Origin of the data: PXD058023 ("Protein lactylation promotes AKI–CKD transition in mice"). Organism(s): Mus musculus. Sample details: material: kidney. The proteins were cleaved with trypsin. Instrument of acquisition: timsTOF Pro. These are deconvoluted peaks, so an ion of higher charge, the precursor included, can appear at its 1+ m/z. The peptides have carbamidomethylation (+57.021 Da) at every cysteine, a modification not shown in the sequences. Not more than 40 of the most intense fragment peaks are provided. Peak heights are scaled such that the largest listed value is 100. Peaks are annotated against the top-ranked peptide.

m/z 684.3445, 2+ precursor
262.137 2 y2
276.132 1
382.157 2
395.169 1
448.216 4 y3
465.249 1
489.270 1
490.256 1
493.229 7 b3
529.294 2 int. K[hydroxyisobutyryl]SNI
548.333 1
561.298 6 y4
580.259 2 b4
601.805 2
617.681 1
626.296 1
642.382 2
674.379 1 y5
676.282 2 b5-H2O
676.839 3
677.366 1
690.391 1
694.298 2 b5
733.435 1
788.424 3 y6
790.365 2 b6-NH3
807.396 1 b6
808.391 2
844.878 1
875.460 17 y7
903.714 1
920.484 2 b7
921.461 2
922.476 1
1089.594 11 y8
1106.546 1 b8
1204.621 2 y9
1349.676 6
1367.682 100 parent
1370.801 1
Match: YDK[hydroxyisobutyryl]SNILWDK
P(correct): 0.90
PTMs: hydroxyisobutyrylation on K3; Precursor mass error: -1.8 ppm; Intensity explained: 82%; Protein match: Occludin (Ocln, Q61146); Protein positions: 272-281; Neutral mass: 1366.674 Da